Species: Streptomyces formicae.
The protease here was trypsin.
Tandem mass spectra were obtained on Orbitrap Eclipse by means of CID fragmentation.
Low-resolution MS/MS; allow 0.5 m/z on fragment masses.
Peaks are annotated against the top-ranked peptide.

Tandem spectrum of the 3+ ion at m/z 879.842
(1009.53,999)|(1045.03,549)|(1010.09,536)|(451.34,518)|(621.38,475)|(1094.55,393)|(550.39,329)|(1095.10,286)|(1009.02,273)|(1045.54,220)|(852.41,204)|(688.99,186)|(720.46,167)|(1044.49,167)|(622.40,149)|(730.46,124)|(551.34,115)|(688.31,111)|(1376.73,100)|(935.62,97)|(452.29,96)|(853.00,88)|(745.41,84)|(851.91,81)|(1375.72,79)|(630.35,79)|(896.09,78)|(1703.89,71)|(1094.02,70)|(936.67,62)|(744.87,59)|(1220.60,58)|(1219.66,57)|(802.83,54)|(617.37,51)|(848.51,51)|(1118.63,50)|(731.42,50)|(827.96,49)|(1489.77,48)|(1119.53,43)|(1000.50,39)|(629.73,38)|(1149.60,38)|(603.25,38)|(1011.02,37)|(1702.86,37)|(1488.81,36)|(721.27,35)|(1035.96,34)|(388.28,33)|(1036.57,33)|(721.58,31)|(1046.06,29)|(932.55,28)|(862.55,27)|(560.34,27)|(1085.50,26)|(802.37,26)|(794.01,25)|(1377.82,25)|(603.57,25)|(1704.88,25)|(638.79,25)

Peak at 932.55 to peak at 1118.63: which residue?
The gap is 186.08, which matches tryptophan (W), residue mass 186.08.

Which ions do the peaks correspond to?
451.34  y1 +K(+304.21)
550.39  y2 +V
621.38  y3 +A
720.46  y4 +V
848.51  y5 +Q
935.62  y6 +S
1149.60  y8 +DV
617.37  b3 +(+304.21)-NVV
730.46  b4 +I
932.55  b6 +SD
1118.63  b7 +W
1219.66  b8 +T
638.79  b9 2+ +G
1375.72  b10 +V
688.31  b10 2+
1488.81  b11 +L
745.41  b11 2+
802.37  b12 2+ +D
1702.86  b13 +V
852.41  b13 2+
1009.53  b16 2+ +SQV
1045.03  b17 2+ +A
1094.55  b18 2+ +V
452.29  y1 iso1
551.34  y2 iso1
622.40  y3 iso1
721.27  y4 iso1
731.42  b4 iso1
936.67  y6 iso1
1119.53  b7 iso1

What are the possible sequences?
(+304.21)-NVVISDWTGVLDVSQVAVK(+304.21)
Confidence in the match: firm

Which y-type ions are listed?
y1, y2, y3, y4, y5, y6 and y8.

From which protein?
ABC transporter substrate-binding protein (J4032_06210, A0ABY3WKR8), residues 556 to 574 (shared; other genes: 1).

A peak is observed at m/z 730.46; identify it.
The identity of the m/z 730.46 peak is b4: the first 4 residues (NVVI), charge 1+.

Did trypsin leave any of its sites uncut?
No site was missed.